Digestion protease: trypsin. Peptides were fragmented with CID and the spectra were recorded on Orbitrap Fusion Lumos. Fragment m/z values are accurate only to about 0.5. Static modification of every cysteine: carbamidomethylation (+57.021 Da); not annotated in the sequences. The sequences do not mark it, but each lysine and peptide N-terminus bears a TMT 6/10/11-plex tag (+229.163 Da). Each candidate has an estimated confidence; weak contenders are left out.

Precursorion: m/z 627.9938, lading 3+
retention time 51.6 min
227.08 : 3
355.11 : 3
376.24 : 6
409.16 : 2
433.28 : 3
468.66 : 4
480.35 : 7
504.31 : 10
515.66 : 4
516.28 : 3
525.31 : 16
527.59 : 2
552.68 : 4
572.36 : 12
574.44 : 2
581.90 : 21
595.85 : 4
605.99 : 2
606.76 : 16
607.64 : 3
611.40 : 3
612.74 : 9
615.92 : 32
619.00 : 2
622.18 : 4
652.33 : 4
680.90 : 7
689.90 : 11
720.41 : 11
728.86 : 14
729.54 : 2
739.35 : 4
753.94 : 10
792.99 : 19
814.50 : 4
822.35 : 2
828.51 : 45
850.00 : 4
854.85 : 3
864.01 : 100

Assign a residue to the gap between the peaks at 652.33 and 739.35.
Observed 87.02, residue mass 87.03, matched to serine (S).

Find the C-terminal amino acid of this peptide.
Histidine, H.

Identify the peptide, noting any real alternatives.
RFPEAEALSPEQAAH
Match probability: 0.99

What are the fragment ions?
227.08 is y2; 409.16 is y4-NH3; 480.35 is b6++; 572.36 is b8++; 606.76 is b9-H2O++; 615.92 is b9++; 652.33 is y6; 728.86 is b11++; 739.35 is y7; 792.99 is b12++; 828.51 is b13++; 864.01 is b14++

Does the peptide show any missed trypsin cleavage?
The number of missed sites is 1: after R1.